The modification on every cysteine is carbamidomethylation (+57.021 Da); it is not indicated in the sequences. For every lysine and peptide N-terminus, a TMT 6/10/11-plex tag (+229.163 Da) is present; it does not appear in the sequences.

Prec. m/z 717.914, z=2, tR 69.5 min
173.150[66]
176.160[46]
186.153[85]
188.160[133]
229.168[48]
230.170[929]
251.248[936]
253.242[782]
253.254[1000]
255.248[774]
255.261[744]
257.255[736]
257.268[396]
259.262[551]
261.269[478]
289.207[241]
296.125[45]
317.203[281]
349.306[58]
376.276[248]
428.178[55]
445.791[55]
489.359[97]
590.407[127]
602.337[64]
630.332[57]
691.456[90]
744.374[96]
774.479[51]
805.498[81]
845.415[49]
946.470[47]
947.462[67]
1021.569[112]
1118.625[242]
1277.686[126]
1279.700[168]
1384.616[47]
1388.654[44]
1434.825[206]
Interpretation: SPSENTTLK
Confidence: 0.99
Formula: C56[13C]8H109N13[15N]2O21 | Calculated monoisotopic mass: 1433.8132 Da | Share of listed intensity explained: 28% | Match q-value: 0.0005 | Taxon: Mytilus galloprovincialis | Order not fixed by the main ion series: S3-E4
What each peak is: tag ion (230.170), a1+ (289.207), b1+ (317.203), y1+ (376.276), y2+ (489.359), y3+ (590.407), a4+ (602.337), b4+ (630.332), y4+ (691.456), b5+ (744.374), y5+ (805.498), b6+ (845.415), b7+ (946.470), y7+ (1021.569), y8+ (1118.625), parent+ (1434.825)

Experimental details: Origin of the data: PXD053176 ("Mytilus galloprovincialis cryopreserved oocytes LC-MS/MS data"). The biological material was derived from Mytilus galloprovincialis. Conditions of this sample: material: oocytes; multiplexed conditions: seawater control, DMSO 1.5 M, ethylene glycol 1.5 M, each cryoprotectant with flash freezing or monitored slow freezing; fraction: 4. Enzymatic digestion was performed using trypsin. The spectra were recorded on LTQ Orbitrap Elite.